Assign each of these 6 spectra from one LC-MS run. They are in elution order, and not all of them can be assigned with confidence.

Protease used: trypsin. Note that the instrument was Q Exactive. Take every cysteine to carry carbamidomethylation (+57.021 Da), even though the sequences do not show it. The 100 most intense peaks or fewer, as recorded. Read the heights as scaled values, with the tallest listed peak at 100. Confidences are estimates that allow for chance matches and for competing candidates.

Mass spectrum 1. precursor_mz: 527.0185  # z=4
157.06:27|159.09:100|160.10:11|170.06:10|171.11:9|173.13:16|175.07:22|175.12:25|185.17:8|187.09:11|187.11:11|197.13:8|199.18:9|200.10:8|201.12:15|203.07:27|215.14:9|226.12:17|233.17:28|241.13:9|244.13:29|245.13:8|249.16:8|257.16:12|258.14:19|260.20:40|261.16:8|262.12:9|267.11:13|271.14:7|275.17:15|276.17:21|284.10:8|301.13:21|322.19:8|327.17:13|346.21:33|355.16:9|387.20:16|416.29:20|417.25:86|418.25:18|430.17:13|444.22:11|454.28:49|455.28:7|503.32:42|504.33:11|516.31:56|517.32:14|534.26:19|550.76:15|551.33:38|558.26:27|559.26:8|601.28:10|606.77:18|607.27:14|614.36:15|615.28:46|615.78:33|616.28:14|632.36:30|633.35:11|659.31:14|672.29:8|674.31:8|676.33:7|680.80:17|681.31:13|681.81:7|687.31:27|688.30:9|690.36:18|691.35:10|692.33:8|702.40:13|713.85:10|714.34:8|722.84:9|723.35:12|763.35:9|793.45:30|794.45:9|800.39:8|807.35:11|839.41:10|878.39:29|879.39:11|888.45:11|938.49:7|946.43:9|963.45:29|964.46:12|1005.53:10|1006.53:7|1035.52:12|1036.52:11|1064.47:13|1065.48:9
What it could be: unidentified

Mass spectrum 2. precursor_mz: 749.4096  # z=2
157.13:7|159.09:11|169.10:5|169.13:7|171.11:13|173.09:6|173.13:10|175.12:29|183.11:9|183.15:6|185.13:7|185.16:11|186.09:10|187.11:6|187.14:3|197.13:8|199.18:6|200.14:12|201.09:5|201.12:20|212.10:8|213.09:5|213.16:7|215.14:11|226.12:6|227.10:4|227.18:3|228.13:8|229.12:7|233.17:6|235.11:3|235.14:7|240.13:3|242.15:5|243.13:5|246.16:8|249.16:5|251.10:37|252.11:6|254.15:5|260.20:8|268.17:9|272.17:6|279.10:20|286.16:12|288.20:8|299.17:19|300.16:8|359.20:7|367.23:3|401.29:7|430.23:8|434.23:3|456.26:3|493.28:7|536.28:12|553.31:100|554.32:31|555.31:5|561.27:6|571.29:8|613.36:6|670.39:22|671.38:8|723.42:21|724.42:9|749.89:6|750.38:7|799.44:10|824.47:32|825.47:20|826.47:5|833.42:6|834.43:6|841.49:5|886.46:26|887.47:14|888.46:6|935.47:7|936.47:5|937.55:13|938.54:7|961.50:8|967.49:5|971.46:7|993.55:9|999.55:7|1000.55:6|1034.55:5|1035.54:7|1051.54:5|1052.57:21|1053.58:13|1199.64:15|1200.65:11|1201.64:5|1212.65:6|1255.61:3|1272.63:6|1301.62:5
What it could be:
  LGQFDITGIPP[+15.9949]APR, likely
  LGQFDITGIP[+15.9949]PAPR, long shot
Fragment assignments under the best match: 175.12 = y1 +R | 272.17 = y2 +P | 456.26 = y4 +P[+15.9949]A | 553.31 = y5 +P | 723.42 = y7 +GI | 824.47 = y8 +T | 937.55 = y9 +I | 1052.57 = y10 +D | 1199.64 = y11 +F | 171.11 = b2 +LG | 299.17 = b3 +Q | 561.27 = b5 +FD | 536.28 = y5-NH3 | 1035.54 = y10-NH3 | 268.17 = internal GIP | 554.32 = y5 isotope | 724.42 = y7 isotope | 825.47 = y8 isotope | 826.47 = y8 2nd isotope | 1053.58 = y10 isotope | 1200.65 = y11 isotope

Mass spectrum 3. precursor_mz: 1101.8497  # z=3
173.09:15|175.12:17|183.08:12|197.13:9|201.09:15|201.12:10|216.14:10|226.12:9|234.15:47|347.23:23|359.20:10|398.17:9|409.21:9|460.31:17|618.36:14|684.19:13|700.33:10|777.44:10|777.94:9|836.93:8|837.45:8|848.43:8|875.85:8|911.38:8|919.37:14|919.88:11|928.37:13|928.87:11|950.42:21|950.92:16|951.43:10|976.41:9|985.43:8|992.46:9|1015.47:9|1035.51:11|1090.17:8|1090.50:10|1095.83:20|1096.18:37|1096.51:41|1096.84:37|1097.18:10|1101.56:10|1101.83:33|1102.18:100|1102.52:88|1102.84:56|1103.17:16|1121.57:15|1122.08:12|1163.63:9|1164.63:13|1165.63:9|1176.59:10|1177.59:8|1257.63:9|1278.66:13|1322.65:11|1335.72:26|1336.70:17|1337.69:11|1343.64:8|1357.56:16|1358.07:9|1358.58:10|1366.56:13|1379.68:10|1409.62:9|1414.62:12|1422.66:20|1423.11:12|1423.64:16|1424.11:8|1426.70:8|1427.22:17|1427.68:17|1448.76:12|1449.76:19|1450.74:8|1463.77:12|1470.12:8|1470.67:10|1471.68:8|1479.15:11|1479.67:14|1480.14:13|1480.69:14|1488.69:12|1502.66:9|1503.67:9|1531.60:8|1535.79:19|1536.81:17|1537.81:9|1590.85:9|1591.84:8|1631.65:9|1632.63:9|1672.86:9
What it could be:
  EAEGCDCLQGFQLTHSLGGGTGSGMGTLLISK, carrying a sodium ion in place of a proton (+21.982 Da) at an undetermined site, toss-up
Fragment assignments: 234.15 = y2 +SK | 347.23 = y3 +I | 460.31 = y4 +L | 1164.63 = y12 | 1278.66 = y14 +GG | 1335.72 = y15 +G | 1448.76 = y16 +L | 1535.79 = y17 +S | 1672.86 = y18 +H | 836.93 = y18++ | 201.09 = b2 +EA | 684.19 = b6 | 1631.65 = b14 | 928.37 = b16++ +HS | 1479.15 = b29++ | 216.14 = y2-H2O | 183.08 = b2-H2O | 875.85 = b15-H2O++ | 919.37 = b16-H2O++ | 976.41 = b17-NH3++ | 1357.56 = b27-NH3++ | 1470.12 = b29-H2O++ | 173.09 = a2 | 1095.83 = p-H2O+++ | 919.88 = b16-H2O++ isotope | 928.87 = b16++ isotope | 1096.18 = p-H2O+++ isotope | 1096.51 = p-H2O+++ 2nd isotope | 1096.84 = p-H2O+++ 3rd isotope | 1165.63 = y12 isotope | 1358.07 = b27-NH3++ isotope | 1358.58 = b27-NH3++ 2nd isotope | 1449.76 = y16 isotope

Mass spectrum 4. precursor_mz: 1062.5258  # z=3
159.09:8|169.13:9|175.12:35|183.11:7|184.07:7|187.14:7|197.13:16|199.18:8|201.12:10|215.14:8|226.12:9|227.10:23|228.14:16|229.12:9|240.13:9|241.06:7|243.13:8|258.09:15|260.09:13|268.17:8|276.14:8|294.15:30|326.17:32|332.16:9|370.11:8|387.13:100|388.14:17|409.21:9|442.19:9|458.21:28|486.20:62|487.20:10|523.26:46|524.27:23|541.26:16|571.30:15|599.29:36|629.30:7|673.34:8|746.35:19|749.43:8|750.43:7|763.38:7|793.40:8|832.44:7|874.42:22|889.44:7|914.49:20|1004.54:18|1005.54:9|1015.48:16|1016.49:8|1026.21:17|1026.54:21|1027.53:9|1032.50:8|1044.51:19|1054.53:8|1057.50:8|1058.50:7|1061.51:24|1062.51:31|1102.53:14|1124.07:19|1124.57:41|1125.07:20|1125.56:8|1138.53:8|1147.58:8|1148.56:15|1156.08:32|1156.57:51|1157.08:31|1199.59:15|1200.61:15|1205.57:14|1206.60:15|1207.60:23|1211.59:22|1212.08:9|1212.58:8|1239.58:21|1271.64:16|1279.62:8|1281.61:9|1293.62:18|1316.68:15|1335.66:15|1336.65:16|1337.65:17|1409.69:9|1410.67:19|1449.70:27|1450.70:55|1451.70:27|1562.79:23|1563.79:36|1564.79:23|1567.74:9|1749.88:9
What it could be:
  CPEVLFQPSFIGLESAGIHETTYNSIM[+15.9949]K via the M+1 peak, very likely
Modified residues: oxidation on M27 | Matched intensity: 41% | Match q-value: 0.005 | Residues the ladder does not order: C1-P2, P8-F10, I11-E14, S15-A16, G17-I18, E20-T22, Y23-I26, M27-K28
Fragment assignments: 294.15 = y2 +M[+15.9949]K | 1102.53 = y9 | 1239.58 = y10 +H | 1409.69 = y12 +GI | 1567.74 = y14 +SA | 1156.08 = y21++ | 1293.62 = y23++ +FQ | 258.09 = b2 +CP | 387.13 = b3 +E | 486.20 = b4 +V | 599.29 = b5 +L | 746.35 = b6 +F | 874.42 = b7 +Q | 1205.57 = b10 +PSF | 1207.60 = b22++ | 1335.66 = y11-NH3 | 1147.58 = y21-NH3++ | 1211.59 = y22-NH3++ | 1148.56 = b21-NH3++ | 1337.65 = b24-NH3++ | 458.21 = a4 | 571.30 = a5 | 326.17 = internal PEV | 332.16 = internal PSF | 388.14 = b3 isotope | 1156.57 = y21++ isotope | 1157.08 = y21++ 2nd isotope | 1212.08 = y22-NH3++ isotope | 1212.58 = y22-NH3++ 2nd isotope | 1336.65 = y11-NH3 isotope

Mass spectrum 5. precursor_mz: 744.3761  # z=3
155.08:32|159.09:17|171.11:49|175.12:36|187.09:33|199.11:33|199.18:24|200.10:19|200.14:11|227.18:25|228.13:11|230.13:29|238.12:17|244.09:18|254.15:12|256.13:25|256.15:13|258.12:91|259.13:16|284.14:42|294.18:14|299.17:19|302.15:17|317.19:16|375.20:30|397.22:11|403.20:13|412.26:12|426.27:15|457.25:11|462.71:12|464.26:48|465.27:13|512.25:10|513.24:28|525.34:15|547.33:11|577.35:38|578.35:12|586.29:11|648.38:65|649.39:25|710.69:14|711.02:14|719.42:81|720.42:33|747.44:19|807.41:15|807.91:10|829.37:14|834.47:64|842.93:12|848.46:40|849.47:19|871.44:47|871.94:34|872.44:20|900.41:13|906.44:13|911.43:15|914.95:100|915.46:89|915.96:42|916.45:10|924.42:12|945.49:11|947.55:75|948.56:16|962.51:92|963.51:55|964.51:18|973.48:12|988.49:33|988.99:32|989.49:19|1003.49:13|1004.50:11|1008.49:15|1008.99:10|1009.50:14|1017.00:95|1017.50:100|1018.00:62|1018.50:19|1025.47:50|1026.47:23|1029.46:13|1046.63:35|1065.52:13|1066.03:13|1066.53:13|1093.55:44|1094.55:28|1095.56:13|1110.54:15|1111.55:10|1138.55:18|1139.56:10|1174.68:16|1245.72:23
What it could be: unidentified

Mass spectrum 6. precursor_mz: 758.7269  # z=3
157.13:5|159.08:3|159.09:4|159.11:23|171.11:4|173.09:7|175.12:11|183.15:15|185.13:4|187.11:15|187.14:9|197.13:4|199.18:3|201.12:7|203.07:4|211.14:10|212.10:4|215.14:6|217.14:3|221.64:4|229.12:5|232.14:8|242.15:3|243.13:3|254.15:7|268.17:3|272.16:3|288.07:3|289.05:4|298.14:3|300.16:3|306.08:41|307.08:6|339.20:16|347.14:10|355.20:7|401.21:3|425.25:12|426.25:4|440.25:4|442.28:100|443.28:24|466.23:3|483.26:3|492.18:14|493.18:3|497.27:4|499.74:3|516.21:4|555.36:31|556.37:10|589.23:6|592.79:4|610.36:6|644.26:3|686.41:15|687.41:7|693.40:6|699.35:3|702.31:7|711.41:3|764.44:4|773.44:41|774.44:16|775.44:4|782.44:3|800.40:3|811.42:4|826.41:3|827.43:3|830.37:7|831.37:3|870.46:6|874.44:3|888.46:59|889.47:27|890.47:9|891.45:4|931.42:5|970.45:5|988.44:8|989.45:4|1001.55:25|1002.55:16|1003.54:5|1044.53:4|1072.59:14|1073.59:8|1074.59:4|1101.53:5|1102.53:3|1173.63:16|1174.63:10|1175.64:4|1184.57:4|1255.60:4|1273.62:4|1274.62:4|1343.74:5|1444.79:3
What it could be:
  SVCEP[+15.9949]IQTGITAIDSMIPIGR, long shot
Fragment assignments: 175.12 = y1 +R | 232.14 = y2 +G | 442.28 = y4 +PI | 221.64 = y4++ | 555.36 = y5 +I | 686.41 = y6 +M | 773.44 = y7 +S | 888.46 = y8 +D | 1001.55 = y9 +I | 1072.59 = y10 +A | 1173.63 = y11 +T | 1343.74 = y13 +GI | 1444.79 = y14 +T | 1044.53 = y19++ | 187.11 = b2 +SV | 347.14 = b3 +C | 589.23 = b5 +EP[+15.9949] | 702.31 = b6 +I | 830.37 = b7 +Q | 931.42 = b8 +T | 988.44 = b9 +G | 1101.53 = b10 +I | 1273.62 = b12 +TA | 425.25 = y4-NH3 | 870.46 = y8-H2O | 1184.57 = b11-H2O | 1255.60 = b12-H2O | 159.11 = a2 | 157.13 = internal AI-CO | 159.08 = internal TG | 171.11 = internal GI | 173.09 = internal TA | 183.15 = internal IP-CO | 185.13 = internal AI | 187.14 = internal IT-CO | 197.13 = internal IT-H2O | 201.12 = internal ID-CO | 203.07 = internal DS | 211.14 = internal IP | 215.14 = internal IT | 229.12 = internal ID | 242.15 = internal IQ | 254.15 = internal TGI-H2O | 268.17 = internal PIG | 272.16 = internal TGI | 300.16 = internal AID | 355.20 = internal P[+15.9949]IQ | 516.21 = internal CEP[+15.9949]I | 443.28 = y4 isotope | 556.37 = y5 isotope | 687.41 = y6 isotope | 774.44 = y7 isotope | 775.44 = y7 2nd isotope | 831.37 = b7 isotope | 889.47 = y8 isotope | 890.47 = y8 2nd isotope | 989.45 = b9 isotope | 1002.55 = y9 isotope | 1073.59 = y10 isotope | 1074.59 = y10 2nd isotope | 1102.53 = b10 isotope | 1174.63 = y11 isotope | 1175.64 = y11 2nd isotope | 1274.62 = b12 isotope